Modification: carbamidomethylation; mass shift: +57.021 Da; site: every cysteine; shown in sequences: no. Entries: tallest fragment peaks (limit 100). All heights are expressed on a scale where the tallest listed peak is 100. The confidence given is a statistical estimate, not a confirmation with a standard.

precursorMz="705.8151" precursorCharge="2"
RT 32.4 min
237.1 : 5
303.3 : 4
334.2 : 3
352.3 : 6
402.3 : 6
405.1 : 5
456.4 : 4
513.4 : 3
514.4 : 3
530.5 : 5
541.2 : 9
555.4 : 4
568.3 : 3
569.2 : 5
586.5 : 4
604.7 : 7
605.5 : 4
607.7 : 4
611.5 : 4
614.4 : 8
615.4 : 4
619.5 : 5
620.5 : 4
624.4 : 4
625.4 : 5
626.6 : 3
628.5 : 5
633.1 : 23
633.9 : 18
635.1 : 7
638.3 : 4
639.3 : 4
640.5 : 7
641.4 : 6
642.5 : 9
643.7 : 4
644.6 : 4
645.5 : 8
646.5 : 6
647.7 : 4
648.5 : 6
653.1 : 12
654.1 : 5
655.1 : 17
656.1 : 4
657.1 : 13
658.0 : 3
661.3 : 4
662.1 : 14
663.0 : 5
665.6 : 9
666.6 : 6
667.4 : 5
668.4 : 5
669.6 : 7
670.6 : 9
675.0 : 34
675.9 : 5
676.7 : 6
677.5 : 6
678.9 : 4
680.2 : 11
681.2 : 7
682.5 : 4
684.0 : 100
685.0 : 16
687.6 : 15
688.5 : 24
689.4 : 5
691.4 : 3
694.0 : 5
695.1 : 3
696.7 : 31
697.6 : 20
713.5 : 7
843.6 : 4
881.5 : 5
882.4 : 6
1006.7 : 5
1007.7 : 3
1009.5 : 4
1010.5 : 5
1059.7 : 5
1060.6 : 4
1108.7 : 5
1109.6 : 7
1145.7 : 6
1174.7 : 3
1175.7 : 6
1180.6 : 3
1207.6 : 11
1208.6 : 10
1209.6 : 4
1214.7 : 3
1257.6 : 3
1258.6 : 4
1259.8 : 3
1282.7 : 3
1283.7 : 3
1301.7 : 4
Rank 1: HVDYVVDQVVGK + an iron(III) ion in place of three protons (+52.911 Da) (site open), probability 0.90
Source protein: DNA topoisomerase 2-beta (TOP2B, Q02880)
Position in protein: 346-357
Taxon: Homo sapiens
Observed mass: 1409.616 Da
What each peak is: 696.7 is prec-H2O^2 | 633.1 is b11^2 | 1207.6 is b10 | 1208.6 is b10 M+1 | 645.5 is y6 | 402.3 is y4 | 530.5 is y5 | 405.1 is b3 | 237.1 is b2 | 843.6 is y8 | 1009.5 is b8 | 303.3 is y3

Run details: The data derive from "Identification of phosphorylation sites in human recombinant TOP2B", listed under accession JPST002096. The sample under study is from Homo sapiens. Recorded for this sample: strain: HEK293 (protein source); material: recombinant deubiquitinated TOP2B protein, gel band; method: nano C18 LC-MS/MS, LTQ-Orbitrap Velos Pro, CID top-10. Proteins were proteolysed with trypsin. Frag. method: CID. Low-resolution MS/MS; allow 0.5 m/z on fragment masses.